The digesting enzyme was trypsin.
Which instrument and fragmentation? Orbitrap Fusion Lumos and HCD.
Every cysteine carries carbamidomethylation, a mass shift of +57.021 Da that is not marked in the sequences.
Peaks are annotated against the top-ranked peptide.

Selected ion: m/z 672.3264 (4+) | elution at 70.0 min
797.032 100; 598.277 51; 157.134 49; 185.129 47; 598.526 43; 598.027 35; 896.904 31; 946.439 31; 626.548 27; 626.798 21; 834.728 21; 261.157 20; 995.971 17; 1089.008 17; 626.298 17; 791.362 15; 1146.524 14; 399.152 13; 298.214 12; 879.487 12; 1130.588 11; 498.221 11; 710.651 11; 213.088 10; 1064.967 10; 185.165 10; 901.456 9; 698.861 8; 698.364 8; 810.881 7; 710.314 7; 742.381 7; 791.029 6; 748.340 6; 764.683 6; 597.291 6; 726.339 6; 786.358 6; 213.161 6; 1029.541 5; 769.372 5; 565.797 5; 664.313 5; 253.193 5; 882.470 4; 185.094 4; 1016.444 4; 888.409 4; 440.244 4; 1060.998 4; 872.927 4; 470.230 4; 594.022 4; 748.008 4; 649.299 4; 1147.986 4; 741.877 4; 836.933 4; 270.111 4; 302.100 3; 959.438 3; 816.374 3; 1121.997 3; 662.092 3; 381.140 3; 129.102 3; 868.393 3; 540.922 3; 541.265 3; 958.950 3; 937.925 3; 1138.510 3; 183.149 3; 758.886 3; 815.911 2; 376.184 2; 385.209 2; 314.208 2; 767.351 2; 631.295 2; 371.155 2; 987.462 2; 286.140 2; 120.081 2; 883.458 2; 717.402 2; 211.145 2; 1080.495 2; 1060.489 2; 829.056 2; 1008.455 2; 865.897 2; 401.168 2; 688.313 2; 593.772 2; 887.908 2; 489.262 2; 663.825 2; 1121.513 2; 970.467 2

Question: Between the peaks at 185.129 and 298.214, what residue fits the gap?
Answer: The residue matching the gap of 113.085 is leucine or isoleucine (L/I), residue mass 113.084.

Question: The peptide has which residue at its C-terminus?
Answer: K = lysine.

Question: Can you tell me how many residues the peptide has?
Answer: The peptide is 24 residues long.

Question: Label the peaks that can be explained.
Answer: 261.157 is y2 +NK; 376.184 is y3 +D; 649.299 is y5 +CL; 786.358 is y6 +H; 810.881 is y13^2+; 540.922 is y13^3+; 868.393 is y14^2+ +D; 896.904 is y15^2+ +G; 598.277 is y15^3+; 946.439 is y16^2+ +V; 631.295 is y16^3+; 995.971 is y17^2+ +V; 664.313 is y17^3+; 1060.489 is y18^2+ +E; 1089.008 is y19^2+ +G; 726.339 is y19^3+; 1146.524 is y20^2+ +D; 764.683 is y20^3+; 797.032 is y21^3+ +P; 598.027 is y21^4+; 834.728 is y22^3+ +L; 626.298 is y22^4+; 185.129 is b2 +AI; 298.214 is b3 +L; 129.102 is y1-18; 937.925 is y16-17^2+; 987.462 is y17-17^2+; 1080.495 is y19-17^2+; 157.134 is a2; 183.149 is int LP-28; 185.094 is int PD-28; 211.145 is int LP; 213.088 is int PD; 270.111 is int PDG; 286.140 is int GEV; 302.100 is int DGE; 385.209 is int GEVV; 399.152 is int PDGE; 401.168 is int DGEV; 498.221 is int PDGEV; 597.291 is int PDGEVV; 626.548 is y22^4+ isotope; 626.798 is y22^4+ 2nd isotope; 1060.998 is y18^2+ isotope

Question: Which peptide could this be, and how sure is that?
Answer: AILPDGEVVGDSARYEVEHCLDNK [99%]